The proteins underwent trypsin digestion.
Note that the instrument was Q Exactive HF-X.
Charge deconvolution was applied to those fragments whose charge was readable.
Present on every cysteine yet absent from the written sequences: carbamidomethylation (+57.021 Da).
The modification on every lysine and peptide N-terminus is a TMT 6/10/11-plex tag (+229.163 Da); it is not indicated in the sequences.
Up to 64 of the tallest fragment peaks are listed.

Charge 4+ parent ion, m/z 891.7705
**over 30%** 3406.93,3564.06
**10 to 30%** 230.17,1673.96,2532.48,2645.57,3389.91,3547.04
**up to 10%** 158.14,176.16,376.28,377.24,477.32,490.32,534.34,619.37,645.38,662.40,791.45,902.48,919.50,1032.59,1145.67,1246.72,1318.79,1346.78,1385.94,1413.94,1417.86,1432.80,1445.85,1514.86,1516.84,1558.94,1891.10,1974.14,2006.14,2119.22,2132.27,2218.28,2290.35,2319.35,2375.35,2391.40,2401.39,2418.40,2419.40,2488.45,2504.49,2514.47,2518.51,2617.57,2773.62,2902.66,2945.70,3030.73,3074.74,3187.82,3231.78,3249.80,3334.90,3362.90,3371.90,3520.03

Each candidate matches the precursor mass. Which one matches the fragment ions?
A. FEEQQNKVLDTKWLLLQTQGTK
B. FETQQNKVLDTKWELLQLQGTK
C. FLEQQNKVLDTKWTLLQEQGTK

Answer: C
b and y ions with a match: 8 for A, 8 for B and 31 for C.

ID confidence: high, 99%
Annotated peaks: 230.17 [whole tag], 376.28 [y1], 377.24 [b1], 477.32 [y2], 490.32 [b2], 534.34 [y3], 619.37 [b3], 645.38 [y4-NH3], 662.40 [y4], 791.45 [y5], 902.48 [y6-NH3], 919.50 [y6], 1032.59 [y7], 1145.67 [y8], 1246.72 [y9], 1318.79 [a7], 1346.78 [b7], 1417.86 [a8], 1432.80 [y10], 1445.85 [b8], 1558.94 [b9], 1673.96 [b10], 1891.10 [y12], 2006.14 [y13], 2119.22 [y14], 2132.27 [b12], 2218.28 [y15], 2391.40 [a14], 2401.39 [b14-H2O], 2419.40 [b14], 2504.49 [a15], 2514.47 [b15-H2O], 2532.48 [b15], 2617.57 [a16], 2645.57 [b16], 2773.62 [b17], 2902.66 [b18], 2945.70 [y19], 3030.73 [b19], 3074.74 [y20], 3187.82 [y21], 3564.06 [p]